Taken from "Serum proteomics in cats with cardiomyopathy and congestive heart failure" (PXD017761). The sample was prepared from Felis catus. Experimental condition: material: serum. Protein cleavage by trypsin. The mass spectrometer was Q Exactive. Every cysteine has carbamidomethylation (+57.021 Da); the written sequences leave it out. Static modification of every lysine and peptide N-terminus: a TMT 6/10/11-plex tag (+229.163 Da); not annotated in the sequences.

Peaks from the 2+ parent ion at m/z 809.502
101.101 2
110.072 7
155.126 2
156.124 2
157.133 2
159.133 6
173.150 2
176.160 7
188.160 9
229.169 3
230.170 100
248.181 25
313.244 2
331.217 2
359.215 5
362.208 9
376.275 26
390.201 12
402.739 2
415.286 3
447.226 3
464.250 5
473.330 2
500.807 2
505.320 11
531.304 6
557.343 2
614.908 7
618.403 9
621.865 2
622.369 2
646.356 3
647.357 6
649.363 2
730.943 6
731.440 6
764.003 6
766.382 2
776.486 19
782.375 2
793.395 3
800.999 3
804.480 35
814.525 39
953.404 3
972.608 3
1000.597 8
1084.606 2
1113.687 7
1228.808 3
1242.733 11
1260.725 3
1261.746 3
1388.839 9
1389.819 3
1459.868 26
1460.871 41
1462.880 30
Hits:
1) CGKPVLEK | high, 98%
Modified residues: only the fixed ones
Elemental formula: C64[13C]12H131N14[15N]3O18S
Theoretical neutral mass: 1616.9892 Da
Share of listed intensity explained: 56%
Bonds covered: 6 of 7
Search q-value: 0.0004
From protein: Albumin (ALB, P49064)
Species: Felis catus
Neutral mass: 1616.989 Da
Cleavage: one end was not made by the enzyme
Marked peaks:
tag ion 230.170
a(1)+ 362.208
y(1)+ 376.275
b(1)+ 390.201
b(2)+ 447.226
b(5)++ 500.807
y(2)+ 505.320
b(6)++ 557.343
y(7)++ 614.908
y(3)+ 618.403
b(7)++ 621.865
b(7)++ M+1 622.369
a(3)+ 776.486
p-NH3++ 800.999
b(3)+ 804.480
y(5)+ 814.525
a(5)+ 972.608
b(5)+ 1000.597
b(6)+ 1113.687
y(7)+ 1228.808
b(7)+ 1242.733